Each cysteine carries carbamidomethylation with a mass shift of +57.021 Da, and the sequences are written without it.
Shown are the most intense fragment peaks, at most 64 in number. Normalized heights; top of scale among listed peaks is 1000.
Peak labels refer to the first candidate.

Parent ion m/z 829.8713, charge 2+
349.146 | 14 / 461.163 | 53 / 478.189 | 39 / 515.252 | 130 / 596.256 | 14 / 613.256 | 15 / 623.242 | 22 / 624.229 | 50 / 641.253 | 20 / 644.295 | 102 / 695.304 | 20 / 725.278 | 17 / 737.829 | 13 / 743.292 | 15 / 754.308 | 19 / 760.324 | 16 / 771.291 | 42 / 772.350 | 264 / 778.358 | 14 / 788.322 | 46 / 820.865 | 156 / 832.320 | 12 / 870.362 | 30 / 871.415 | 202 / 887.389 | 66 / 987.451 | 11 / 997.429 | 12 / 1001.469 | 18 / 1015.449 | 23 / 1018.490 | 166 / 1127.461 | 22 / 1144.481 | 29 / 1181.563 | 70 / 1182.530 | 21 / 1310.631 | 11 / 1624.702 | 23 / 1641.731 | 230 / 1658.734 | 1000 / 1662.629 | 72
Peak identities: y4 at 515.252, y5 at 644.295, y6 at 772.350, y7 at 871.415, y8 at 1018.490, y9 at 1181.563, b3 at 349.146, b4 at 478.189, b5 at 641.253, b6 at 788.322, b7 at 887.389, b8 at 1015.449, b9 at 1144.481, y8-NH3 at 1001.469, b4-NH3 at 461.163, b5-H2O at 623.242, b5-NH3 at 624.229, b6-NH3 at 771.291, b7-NH3 at 870.362, b8-H2O at 997.429, b9-NH3 at 1127.461, a5 at 613.256, a6 at 760.324, a8 at 987.451, precursor-H2O++ at 820.865, precursor at 1658.734
Peptide: QGYEYFVQEPNER (99%)
PTMs: none
Elemental formula: C74H103N19O25
Precursor mass error: -5.5 ppm
Matched intensity: 84%
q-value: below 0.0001
Measured neutral mass: 1657.728 Da
Residues whose order the peaks leave open: Q1-Y3, P10-R13

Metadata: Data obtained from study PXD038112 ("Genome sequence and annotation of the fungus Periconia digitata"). This sample is of Periconia digitata origin. Sample conditions: strain: Y3 (CNCM I-4278); material: mycelium. Proteolysis was carried out with trypsin. Spectra were acquired on timsTOF Pro.